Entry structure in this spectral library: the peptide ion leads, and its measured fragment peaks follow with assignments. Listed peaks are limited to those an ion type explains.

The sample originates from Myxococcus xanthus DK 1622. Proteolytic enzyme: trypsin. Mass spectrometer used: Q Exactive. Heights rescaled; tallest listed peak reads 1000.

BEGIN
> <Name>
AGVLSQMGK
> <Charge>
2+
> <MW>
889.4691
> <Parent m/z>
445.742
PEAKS
72.082,1000 [Imm-V];
84.045,29 [Imm-Q-17];
84.081,58 [Imm-K-17];
86.097,266 [Imm-L/I];
101.071,90 [a2];
129.066,67 [b2];
129.102,139 [y1-18];
130.087,34 [y1-17];
147.113,49 [y1];
200.140,32 [a3];
204.135,86 [y2];
228.134,191 [b3];
329.182,27 [internal LSQ];
335.174,124 [y3];
463.234,29 [y4];
550.265,255 [y5];
663.349,248 [y6];
819.442,32 [y8]
END
Reliability: 0.99

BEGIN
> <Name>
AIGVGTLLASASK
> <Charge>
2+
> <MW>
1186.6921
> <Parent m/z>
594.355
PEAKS
84.082,113 [Imm-K-17];
86.097,1000 [Imm-L/I];
129.102,368 [y1-18];
130.086,67 [y1-17];
147.113,124 [y1];
157.098,60 [internal GV];
157.134,952 [a2];
171.113,58 [internal IG];
185.129,612 [b2];
234.145,49 [y2];
242.150,327 [b3];
392.215,120 [y4];
463.252,133 [y5];
576.338,106 [y6];
689.417,81 [y7];
847.488,341 [y9];
1003.577,273 [y11]
END
Reliability: 0.99

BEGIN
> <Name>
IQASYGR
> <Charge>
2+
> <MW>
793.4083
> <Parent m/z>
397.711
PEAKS
60.045,33 [Imm-S];
86.097,1000 [Imm-L/I];
101.072,24 [Imm-Q];
112.087,21 [Imm-R-17];
136.076,121 [Imm-Y];
158.092,40 [y1-17];
175.119,90 [y1];
215.114,21 [y2-17];
225.123,60 [b2-17];
232.141,55 [y2];
242.150,83 [b2];
332.164,109 [y6-18^2+];
378.178,21 [y3-17];
395.203,27 [y3];
482.237,74 [y4];
553.273,382 [y5];
664.305,88 [y6-17];
681.331,108 [y6]
END
Reliability: 0.99

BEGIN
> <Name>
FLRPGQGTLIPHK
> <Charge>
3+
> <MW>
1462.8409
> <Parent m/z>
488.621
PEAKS
101.072,84 [Imm-Q];
110.072,166 [Imm-H];
120.081,1000 [Imm-F];
129.102,83 [y1-18];
130.087,86 [y1-17];
147.113,114 [y1];
207.124,91 [internal PH-28];
233.165,310 [a2];
235.119,524 [internal PH];
261.160,66 [b2];
266.161,119 [y2-18];
284.172,222 [y2];
350.201,58 [b6^2+];
363.214,165 [y3-18];
381.225,896 [y3];
417.261,131 [b3];
420.228,53 [b8-18^2+];
494.309,116 [y4];
571.337,97 [b5];
602.351,121 [y11^2+];
607.393,81 [y5];
650.384,58 [y12-17^2+];
658.892,92 [y12^2+];
699.396,85 [b6];
756.415,103 [b7];
765.462,64 [y7];
857.467,71 [b8];
970.548,74 [b9]
END
Reliability: 0.99